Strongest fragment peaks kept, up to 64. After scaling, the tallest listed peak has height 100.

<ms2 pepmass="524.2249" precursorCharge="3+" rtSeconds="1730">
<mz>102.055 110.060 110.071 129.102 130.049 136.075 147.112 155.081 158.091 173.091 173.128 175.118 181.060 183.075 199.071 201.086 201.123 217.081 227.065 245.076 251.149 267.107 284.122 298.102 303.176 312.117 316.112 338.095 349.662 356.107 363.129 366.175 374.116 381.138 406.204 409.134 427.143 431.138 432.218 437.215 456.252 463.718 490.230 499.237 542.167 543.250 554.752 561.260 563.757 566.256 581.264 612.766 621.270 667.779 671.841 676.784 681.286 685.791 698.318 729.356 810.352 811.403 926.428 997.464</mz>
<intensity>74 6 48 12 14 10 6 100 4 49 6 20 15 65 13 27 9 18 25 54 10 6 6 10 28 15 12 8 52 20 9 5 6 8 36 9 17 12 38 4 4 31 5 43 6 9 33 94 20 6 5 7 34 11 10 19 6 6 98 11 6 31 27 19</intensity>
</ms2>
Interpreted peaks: [(698.318, "y6"), (561.260, "y5"), (102.055, "a1"), (183.075, "b2-H2O"), (245.076, "internal ED"), (349.662, "y6²⁺"), (173.091, "a2"), (110.071, "imm(H)"), (499.237, "y9²⁺"), (432.218, "y4"), (406.204, "y7²⁺"), (621.270, "y11²⁺"), (554.752, "y10-H2O²⁺"), (811.403, "y7"), (463.718, "y8²⁺"), (303.176, "y3"), (926.428, "y8"), (201.086, "b2"), (227.065, "internal ED-H2O"), (175.118, "y1"), (356.107, "internal EDE-H2O"), (563.757, "y10²⁺"), (997.464, "y9"), (676.784, "y12-H2O²⁺"), (217.081, "internal ED-CO"), (427.143, "b4-H2O"), (312.117, "b3-H2O"), (316.112, "internal AED"), (431.138, "internal DEAD"), (251.149, "internal LH"), (298.102, "internal AED-H2O"), (543.250, "y5-H2O"), (685.791, "y12²⁺"), (267.107, "internal HE"), (681.286, "y6-NH3"), (374.116, "internal EDE"), (366.175, "internal DLH"), (490.230, "y9-H2O²⁺"), (158.091, "y1-NH3"), (437.215, "internal ADLH")]
Top candidate: EAEDEADLHEEGAR, 99%
Modifications: none | Mass error: -0.9 ppm | Matched intensity: 79% | Cleavages seen: 11 of 13 | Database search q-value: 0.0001 | Protein: Translation initiation factor IF-2 (infB, Q9KU80) | Protein positions: 249-262 | Taxon: Vibrio cholerae | Observed mass: 1569.653 Da

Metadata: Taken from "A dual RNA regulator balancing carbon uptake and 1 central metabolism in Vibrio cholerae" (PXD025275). This one is from Vibrio cholerae O1 biovar El Tor str. N16961. Sample conditions: material: cell lysate immunoprecipitate; genotype: wild type with SPA-tagged vcdP over-expression plasmid; treatment: anti-FLAG pull-down; medium: LB; time: mid-log phase. The digest was prepared with trypsin. MS instrument: Q Exactive Plus | fragmentation: HCD.